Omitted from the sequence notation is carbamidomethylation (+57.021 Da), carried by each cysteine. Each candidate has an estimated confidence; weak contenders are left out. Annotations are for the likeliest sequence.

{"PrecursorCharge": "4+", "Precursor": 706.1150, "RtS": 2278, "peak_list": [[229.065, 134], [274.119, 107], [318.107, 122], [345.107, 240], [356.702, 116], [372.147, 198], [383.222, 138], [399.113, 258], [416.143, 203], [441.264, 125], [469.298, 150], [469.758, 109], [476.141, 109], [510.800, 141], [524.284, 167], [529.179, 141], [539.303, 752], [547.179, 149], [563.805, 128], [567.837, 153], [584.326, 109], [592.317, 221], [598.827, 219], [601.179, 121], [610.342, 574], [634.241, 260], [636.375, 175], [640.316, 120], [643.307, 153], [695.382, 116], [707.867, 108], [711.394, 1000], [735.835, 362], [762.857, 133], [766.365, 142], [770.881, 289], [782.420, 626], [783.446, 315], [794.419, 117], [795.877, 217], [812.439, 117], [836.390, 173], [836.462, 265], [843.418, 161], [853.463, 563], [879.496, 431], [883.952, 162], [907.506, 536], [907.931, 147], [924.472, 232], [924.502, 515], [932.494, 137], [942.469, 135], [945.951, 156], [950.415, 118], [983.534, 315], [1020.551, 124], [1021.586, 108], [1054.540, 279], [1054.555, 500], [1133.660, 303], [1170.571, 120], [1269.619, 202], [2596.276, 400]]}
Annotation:
| m/z | ion |
|---|---|
| 274.119 | internal MAA |
| 345.107 | internal NDD |
| 383.222 | y3 |
| 416.143 | internal ANDD |
| 510.800 | b10++ |
| 539.303 | y5 |
| 610.342 | y6 |
| 643.307 | y13++ |
| 711.394 | y7 |
| 735.835 | y15++ |
| 762.857 | y16-NH3++ |
| 782.420 | y8 |
| 836.390 | y17-NH3++ |
| 853.463 | y9 |
| 883.952 | b17++ |
| 924.502 | y10 |
| 1133.660 | b11 |
| 1170.571 | y12 |
Suggested sequence: LLAAEPRPTAIFAANDDMAAATAGVAHR
Certainty: high, 90%
Lower-ranked matches: none
Explained intensity: 41% | Bonds covered: 13 of 27 | From protein: Transcriptional regulator xylR (xylR, A0A0H3CCI6) | Protein positions: 245-272 | Precursor neutral mass: 2820.431 Da

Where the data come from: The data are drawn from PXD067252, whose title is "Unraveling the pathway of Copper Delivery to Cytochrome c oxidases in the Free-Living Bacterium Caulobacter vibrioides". The sample material stems from Caulobacter vibrioides NA1000. The sample: strain: NA1000; material: whole cells. Digested with trypsin. The data come from timsTOF Pro.